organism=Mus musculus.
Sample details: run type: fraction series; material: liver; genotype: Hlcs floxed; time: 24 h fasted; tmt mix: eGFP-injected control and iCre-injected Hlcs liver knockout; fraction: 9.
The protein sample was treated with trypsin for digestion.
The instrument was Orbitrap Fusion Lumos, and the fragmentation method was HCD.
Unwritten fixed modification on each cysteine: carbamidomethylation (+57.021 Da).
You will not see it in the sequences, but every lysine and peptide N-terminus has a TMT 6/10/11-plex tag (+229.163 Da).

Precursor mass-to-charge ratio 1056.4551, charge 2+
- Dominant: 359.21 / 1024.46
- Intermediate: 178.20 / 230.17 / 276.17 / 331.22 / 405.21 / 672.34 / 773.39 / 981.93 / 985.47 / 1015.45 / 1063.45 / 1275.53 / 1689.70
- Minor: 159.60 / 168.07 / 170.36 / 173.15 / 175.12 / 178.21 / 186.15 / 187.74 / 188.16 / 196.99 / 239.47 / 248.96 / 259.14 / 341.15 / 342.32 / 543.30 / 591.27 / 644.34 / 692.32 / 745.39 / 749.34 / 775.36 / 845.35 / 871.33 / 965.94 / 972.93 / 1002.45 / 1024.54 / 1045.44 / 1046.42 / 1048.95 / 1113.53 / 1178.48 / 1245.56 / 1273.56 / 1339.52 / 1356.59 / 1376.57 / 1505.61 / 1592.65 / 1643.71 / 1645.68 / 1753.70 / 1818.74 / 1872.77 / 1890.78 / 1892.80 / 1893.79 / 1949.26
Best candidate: EPSETPDQCM(+15.99)TADETR (very high, 99%)
Molecular formula: C80[13C]4H135N22[15N]O36S2 | Precursor mass error: -1.4 ppm | Intensity explained: 73% | Protein match: CD44 antigen (Cd44, P15379) | Position in protein: 752-767 | Organism: Mus musculus
Peaks accounted for: 175.12 [y1]; 230.17 [cleaved tag]; 259.14 [y2-NH3]; 276.17 [y2]; 331.22 [a1]; 341.15 [internal PDQ]; 359.21 [b1]; 405.21 [y3]; 543.30 [b3]; 591.27 [y5]; 644.34 [a4]; 672.34 [b4]; 692.32 [y6]; 745.39 [a5]; 773.39 [b5]; 775.36 [y7-CH4SO]; 985.47 [b7]; 1024.46 [p-CH4SO^2]; 1063.45 [y9-CH4SO]; 1113.53 [b8]; 1178.48 [y10-CH4SO]; 1245.56 [a9]; 1273.56 [b9]; 1275.53 [y11-CH4SO]; 1339.52 [y11]; 1356.59 [b10-CH4SO]; 1376.57 [y12-CH4SO]; 1505.61 [y13-CH4SO]; 1592.65 [y14-CH4SO]; 1643.71 [b13-CH4SO]; 1689.70 [b13-H2O]; 1753.70 [y15]; 1818.74 [b14-H2O]